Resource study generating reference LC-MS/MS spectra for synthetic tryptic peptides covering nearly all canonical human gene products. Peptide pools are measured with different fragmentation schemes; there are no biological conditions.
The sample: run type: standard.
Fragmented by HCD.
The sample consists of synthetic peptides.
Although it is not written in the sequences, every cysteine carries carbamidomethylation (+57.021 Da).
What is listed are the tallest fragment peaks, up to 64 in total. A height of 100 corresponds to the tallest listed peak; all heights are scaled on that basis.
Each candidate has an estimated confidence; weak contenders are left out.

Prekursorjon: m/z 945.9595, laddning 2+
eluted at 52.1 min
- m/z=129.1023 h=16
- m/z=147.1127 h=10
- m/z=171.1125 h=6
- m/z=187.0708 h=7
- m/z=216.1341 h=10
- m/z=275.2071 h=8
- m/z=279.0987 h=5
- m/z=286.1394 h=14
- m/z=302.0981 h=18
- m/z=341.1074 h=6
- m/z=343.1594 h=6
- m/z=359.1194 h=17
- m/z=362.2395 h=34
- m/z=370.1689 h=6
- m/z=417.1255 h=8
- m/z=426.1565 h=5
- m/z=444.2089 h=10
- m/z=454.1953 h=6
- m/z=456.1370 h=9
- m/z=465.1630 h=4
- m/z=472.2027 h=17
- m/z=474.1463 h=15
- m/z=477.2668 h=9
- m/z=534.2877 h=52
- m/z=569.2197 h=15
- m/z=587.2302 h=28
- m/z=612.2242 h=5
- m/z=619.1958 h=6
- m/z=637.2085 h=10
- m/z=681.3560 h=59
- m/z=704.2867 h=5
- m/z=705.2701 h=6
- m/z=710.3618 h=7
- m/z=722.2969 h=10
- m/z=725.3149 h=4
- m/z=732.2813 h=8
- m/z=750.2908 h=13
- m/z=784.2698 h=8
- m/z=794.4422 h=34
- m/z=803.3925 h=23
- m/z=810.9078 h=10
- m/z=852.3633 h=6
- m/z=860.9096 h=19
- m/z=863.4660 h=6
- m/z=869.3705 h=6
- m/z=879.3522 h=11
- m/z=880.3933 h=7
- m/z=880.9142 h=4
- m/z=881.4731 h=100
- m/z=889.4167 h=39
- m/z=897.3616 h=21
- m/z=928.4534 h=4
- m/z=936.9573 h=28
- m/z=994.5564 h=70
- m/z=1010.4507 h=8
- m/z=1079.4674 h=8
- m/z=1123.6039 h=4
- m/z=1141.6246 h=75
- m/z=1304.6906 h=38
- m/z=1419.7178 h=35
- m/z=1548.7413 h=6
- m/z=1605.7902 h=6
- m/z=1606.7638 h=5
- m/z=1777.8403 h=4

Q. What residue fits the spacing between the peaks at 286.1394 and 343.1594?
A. Between the peaks lies a gap of 57.0200, matching glycine (G), for which the residue mass is 57.0215.

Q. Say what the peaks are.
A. 881.4731 (y8), 1141.6246 (y10), 994.5564 (y9), 681.3560 (y6), 534.2877 (y5), 889.4167 (y16++), 1304.6906 (y11), 1419.7178 (y12), 362.2395 (y3), 794.4422 (y7), 936.9573 (parent-H2O++), 587.2302 (b6), 803.3925 (y14++), 897.3616 (b8), 860.9096 (y15++), 302.0981 (internal-DGE), 359.1194 (internal-GDGE), 472.2027 (b5), 129.1023 (y1-H2O), 569.2197 (b6-H2O), 286.1394 (b3), 750.2908 (b7), 879.3522 (b8-H2O), 444.2089 (a5), 147.1127 (y1), 722.2969 (a7), 216.1341 (internal-SK), 477.2668 (y4), 417.1255 (internal-DGED), 1010.4507 (b9), 732.2813 (b7-H2O), 1079.4674 (b10-H2O), 275.2071 (y2), 187.0708 (internal-GE), 710.3618 (y12++), 454.1953 (b5-H2O), 869.3705 (a8), 171.1125 (b2), 343.1594 (b4), 863.4660 (y8-H2O), 1605.7902 (y14), 279.0987 (internal-DY), 1777.8403 (y16), 1123.6039 (y10-H2O), 465.1630 (internal-GEDY)

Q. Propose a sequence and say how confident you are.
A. IGDGEDYFLSLFGDSKK 0.99

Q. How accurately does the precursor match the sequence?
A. Calculated m/z: 945.9596; error: -0.1 ppm.

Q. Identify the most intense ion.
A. m/z 881.4731: y8, the last 8 residues (SLFGDSKK), charge 1+.

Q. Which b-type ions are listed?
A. b2, b3, b4, b5, b6, b7, b8 and b9.

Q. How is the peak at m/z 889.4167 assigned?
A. Peak at m/z 889.4167, assigned y16++: the last 16 residues (GDGEDYFLSLFGDSKK), charge 2+.